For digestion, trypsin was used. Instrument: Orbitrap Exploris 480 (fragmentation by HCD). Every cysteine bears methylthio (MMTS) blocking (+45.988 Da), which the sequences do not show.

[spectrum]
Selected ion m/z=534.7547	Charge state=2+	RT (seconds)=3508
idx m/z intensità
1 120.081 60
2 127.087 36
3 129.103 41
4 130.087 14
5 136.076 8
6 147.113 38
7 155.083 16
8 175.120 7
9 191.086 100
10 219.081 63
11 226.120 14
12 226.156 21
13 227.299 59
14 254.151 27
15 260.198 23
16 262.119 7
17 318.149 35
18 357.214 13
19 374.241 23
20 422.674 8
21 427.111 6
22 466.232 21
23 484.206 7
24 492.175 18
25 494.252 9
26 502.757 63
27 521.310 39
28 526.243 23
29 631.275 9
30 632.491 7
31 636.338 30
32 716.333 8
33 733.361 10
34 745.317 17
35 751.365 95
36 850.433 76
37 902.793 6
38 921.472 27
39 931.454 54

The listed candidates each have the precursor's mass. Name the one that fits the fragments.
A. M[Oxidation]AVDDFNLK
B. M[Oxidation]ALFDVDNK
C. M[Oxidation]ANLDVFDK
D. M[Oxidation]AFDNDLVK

Which one? A, M[Oxidation]AVDDFNLK.

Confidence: 99%
Peaks accounted for: 147.113 [y1]; 260.198 [y2]; 374.241 [y3]; 521.310 [y4]; 636.338 [y5]; 751.365 [y6]; 850.433 [y7]; 921.472 [y8]; 219.081 [b2]; 318.149 [b3]; 129.103 [y1-H2O]; 130.087 [y1-NH3]; 357.214 [y3-NH3]; 733.361 [y6-H2O]; 155.083 [b2-CH4SO]; 254.151 [b3-CH4SO]; 484.206 [b5-CH4SO]; 631.275 [b6-CH4SO]; 745.317 [b7-CH4SO]; 191.086 [a2]; 502.757 [prec-CH4SO^2]; 526.243 [prec-NH3^2]; 262.119 [internal FN]; 492.175 [internal DDFN]; 120.081 [Imm-F]